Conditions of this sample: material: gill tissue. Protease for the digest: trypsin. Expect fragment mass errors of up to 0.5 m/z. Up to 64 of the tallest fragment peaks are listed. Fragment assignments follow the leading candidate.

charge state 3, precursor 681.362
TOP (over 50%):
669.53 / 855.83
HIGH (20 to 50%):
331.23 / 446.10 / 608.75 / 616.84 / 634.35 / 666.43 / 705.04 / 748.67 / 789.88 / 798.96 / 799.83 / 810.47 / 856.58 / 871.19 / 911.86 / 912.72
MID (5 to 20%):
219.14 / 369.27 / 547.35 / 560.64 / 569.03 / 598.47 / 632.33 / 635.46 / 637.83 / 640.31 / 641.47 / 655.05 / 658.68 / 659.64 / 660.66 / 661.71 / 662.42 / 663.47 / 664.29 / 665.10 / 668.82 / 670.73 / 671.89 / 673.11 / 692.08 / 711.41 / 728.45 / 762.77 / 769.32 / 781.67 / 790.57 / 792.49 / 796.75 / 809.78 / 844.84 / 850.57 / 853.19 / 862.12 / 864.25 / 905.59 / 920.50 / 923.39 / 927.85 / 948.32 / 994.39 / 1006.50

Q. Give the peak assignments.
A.
798.96 → b16++
446.10 → y4
634.35 → y6
810.47 → b8
705.04 → b14++
748.67 → b15++
871.19 → y17++
666.43 → y13++
331.23 → y3
616.84 → y12++
547.35 → y5
640.31 → b6
862.12 → y17-H2O++
920.50 → y18++
711.41 → b7
635.46 → y6 M+1
641.47 → b6 M+1
792.49 → b8-H2O
1006.50 → y10

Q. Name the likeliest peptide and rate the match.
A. SDVPQIAVIITDGVSTDPSK
Estimated probability: 0.99
Other possibilities: nothing close